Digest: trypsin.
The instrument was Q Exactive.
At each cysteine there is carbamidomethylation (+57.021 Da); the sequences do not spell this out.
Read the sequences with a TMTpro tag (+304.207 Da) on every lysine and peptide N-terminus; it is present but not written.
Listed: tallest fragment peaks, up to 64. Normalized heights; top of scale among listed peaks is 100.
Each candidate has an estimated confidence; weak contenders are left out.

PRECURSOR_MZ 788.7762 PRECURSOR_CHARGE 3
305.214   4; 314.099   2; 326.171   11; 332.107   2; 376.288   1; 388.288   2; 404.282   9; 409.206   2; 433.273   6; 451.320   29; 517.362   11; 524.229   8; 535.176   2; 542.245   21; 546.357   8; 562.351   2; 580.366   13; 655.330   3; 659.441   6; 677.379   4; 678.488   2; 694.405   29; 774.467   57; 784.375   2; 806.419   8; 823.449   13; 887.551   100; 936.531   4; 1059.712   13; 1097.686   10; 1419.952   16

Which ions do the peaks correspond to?
451.320 y1
580.366 y2
694.405 y3
823.449 y4
936.531 y5
433.273 b1
546.357 b2
659.441 b3
774.467 b4
887.551 b5
1097.686 b7
562.351 y2-H2O
677.379 y3-NH3
806.419 y4-NH3
314.099 int(DTD-H2O)
326.171 int(DLP)
332.107 int(DTD)
542.245 int(PLDTD)
655.330 int(PLDTDL)
305.214 whole tag

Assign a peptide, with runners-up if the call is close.
QLLDLPLDTDLENEK (99%)

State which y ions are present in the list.
y1, y2, y3, y4 and y5.